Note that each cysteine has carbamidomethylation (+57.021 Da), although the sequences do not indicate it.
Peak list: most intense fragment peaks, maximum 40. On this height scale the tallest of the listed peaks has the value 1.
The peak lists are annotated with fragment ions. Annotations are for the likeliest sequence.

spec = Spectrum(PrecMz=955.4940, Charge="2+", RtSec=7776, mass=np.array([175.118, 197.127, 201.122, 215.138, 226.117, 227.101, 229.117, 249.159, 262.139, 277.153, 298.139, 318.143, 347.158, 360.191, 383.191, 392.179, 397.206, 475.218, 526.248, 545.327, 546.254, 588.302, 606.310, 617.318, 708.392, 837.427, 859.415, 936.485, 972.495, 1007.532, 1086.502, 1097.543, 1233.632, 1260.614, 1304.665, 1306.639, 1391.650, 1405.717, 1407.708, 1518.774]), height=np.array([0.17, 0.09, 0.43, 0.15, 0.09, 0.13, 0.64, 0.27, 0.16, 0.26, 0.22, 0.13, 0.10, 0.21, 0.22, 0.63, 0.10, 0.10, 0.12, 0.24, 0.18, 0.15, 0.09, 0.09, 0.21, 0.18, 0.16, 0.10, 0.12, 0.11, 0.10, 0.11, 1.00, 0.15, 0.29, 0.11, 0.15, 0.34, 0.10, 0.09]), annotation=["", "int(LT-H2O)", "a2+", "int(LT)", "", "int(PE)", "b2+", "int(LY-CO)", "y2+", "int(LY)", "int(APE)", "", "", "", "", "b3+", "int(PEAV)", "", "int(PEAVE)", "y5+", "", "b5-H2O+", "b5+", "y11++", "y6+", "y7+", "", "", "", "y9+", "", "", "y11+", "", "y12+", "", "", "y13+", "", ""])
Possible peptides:
* DLYLTAPEAVEYGLIDK | 0.99
Chemical formula: C88H136N18O29
Monoisotopic mass: 1908.9721 Da
Intensity explained: 71%
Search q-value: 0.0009
Order taken from the database: D1-L2, P7-E8, A9-V10, G13-I15, D16-K17

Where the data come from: Digestion protease: trypsin. Data acquired on Q Exactive.